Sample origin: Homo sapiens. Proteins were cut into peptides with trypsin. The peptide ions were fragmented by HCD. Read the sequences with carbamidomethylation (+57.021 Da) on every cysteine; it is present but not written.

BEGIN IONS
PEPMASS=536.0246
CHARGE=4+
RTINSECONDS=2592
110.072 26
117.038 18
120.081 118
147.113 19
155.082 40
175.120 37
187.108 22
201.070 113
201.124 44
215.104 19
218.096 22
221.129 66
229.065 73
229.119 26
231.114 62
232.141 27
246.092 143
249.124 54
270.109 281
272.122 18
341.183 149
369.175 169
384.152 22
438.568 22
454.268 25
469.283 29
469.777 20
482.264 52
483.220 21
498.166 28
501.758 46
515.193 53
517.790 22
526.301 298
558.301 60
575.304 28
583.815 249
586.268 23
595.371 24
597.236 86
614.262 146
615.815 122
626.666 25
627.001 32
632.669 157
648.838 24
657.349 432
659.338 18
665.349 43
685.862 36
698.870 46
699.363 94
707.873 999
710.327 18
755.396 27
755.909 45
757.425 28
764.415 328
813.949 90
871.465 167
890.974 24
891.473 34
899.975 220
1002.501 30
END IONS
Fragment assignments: 175.120 y1 +R, 232.141 y2 +G, 595.371 y5 +LLH, 469.283 y7^2+ +WR, 526.301 y8^2+ +N, 583.815 y9^2+ +D, 657.349 y10^2+ +F, 438.568 y10^3+, 707.873 y11^2+ +T, 764.415 y12^2+ +I, 813.949 y13^2+ +V, 871.465 y14^2+ +D, 899.975 y15^2+ +G, 632.669 y16^3+ +P, 246.092 b2 +MN, 515.193 b5 +PGD, 614.262 b6 +V, 517.790 y8-NH3^2+, 575.304 y9-NH3^2+, 648.838 y10-NH3^2+, 698.870 y11-H2O^2+, 699.363 y11-NH3^2+, 755.909 y12-NH3^2+, 890.974 y15-H2O^2+, 229.065 b2-NH3, 498.166 b5-NH3, 597.236 b6-NH3, 218.096 a2, 586.268 a6, 155.082 internal-PG, 187.108 internal-DV-CO, 215.104 internal-DV, 221.129 internal-TF-CO, 231.114 internal-TF-H2O, 249.124 internal-TF, 270.109 internal-PGD, 384.152 internal-NPGD, 482.264 internal-PGDVI, 110.072 immonium H, 120.081 immonium F, 891.473 y15-H2O^2+ isotope
Rank 1: MNPGDVITFDNWRLLHGR (confidence 99%)
Modifications: none
Formula: C95H145N29O26S
Calculated mass: 2140.0636 Da
Error: +2.6 ppm
Share of listed intensity explained: 81%
Bond coverage: 13 of 17
Source protein: Gamma-butyrobetaine dioxygenase (BBOX1, O75936)